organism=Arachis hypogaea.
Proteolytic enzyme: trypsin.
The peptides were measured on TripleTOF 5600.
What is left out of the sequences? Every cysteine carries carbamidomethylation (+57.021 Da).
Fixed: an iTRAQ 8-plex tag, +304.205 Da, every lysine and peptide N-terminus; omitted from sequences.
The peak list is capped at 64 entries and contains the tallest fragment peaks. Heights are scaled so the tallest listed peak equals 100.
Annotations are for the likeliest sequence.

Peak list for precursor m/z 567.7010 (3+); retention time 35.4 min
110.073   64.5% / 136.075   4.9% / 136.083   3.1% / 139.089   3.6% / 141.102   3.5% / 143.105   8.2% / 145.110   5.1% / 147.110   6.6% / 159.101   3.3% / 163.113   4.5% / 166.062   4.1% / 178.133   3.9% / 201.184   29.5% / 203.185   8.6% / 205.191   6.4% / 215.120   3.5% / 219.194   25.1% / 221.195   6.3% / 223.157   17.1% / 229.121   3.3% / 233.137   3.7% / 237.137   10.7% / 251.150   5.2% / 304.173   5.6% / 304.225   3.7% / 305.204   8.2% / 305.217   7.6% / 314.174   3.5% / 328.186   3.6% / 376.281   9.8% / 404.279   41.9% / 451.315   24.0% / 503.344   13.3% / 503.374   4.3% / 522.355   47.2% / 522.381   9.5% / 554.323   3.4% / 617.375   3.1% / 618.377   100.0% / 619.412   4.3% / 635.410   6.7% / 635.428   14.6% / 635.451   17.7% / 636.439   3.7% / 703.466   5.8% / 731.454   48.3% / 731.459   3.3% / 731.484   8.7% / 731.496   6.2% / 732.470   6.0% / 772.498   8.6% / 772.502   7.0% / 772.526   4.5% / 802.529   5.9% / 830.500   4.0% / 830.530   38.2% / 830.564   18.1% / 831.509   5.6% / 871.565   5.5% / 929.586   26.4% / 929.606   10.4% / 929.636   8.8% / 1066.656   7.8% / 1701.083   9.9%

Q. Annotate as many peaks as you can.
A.
* 618.377 = b3
* 110.073 = Imm-H
* 522.355 = y2
* 404.279 = b1
* 830.530 = b5
* 451.315 = y1
* 223.157 = int HI-CO
* 635.428 = y3
* 503.344 = b2
* 929.606 = b6
* 1701.083 = parent
* 376.281 = a1
* 772.498 = y4
* 1066.656 = b7
* 802.529 = a5
* 703.466 = a4
* 871.565 = y5
* 251.150 = int HI
* 328.186 = int VDL
* 731.459 = b4

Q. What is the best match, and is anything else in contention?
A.
1) VVDLVVHIAK: 99%

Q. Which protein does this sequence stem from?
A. Glyceraldehyde-3-phosphate dehydrogenase (Ahy_B08g088981, A0A444XWG6), residues 326 to 335; the same sequence is also encoded elsewhere (other genes: 1).

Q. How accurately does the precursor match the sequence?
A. The error is +0.1 ppm relative to the theoretical m/z of 567.7009.

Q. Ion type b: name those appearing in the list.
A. b1, b2, b3, b4, b5, b6 and b7.